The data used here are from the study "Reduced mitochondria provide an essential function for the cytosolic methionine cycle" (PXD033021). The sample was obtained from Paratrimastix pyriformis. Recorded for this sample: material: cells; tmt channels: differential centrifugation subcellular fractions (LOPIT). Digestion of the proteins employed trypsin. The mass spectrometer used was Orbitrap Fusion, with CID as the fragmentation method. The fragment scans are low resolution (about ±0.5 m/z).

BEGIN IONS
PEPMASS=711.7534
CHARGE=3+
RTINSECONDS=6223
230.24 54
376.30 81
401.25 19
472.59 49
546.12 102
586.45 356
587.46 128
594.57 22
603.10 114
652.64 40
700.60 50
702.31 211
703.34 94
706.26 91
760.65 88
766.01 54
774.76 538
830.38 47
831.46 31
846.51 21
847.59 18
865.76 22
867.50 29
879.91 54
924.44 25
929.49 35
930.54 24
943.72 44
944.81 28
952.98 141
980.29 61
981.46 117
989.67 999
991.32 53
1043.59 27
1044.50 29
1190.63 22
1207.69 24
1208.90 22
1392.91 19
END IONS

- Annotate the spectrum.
  y1 (376.30); y3 (586.45); y4 (943.72); y5^2+ (546.12); y6^2+ (603.10); y7^2+ (652.64); y10^2+ (867.50); b2 (401.25); b4 (702.31); b5 (830.38); b6 (929.49); b7 (1043.59); b8 (1190.63); b9^2+ (774.76); y3 13C (587.46); b4 13C (703.34); b5 13C (831.46); b6 13C (930.54); y4 13C (944.81)

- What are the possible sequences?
  - [TMT6plex]-GNWDQVNFK[TMT6plex]PLK[TMT6plex] [99%]

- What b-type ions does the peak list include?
  b2, b4, b5, b6, b7, b8 and b9.